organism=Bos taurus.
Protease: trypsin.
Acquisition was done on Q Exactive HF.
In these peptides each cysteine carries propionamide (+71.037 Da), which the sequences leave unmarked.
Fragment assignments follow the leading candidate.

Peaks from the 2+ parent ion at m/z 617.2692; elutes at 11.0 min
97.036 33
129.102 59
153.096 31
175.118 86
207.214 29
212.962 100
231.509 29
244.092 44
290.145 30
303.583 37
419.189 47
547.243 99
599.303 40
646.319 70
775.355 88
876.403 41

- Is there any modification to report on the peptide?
  None to report.

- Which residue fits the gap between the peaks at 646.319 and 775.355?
  The separation is 129.036, consistent with glutamate (E) at residue mass 129.043.

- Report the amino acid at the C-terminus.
  R, arginine.

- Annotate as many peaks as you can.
  - y1, 175.118
- b2, 244.092
- y2, 290.145
- y3, 419.189
- y4, 547.243
- y5, 646.319
- y6, 775.355
- y7, 876.403

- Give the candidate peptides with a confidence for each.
  ENNTEVQEDR (prob. 99%)

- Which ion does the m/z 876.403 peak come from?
  It is y7 at m/z 876.403: the last 7 residues (TEVQEDR), charge 1+.

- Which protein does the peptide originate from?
  A-kinase anchoring protein 9 (AKAP9, A0A3Q1MK49), residues 2897 to 2906.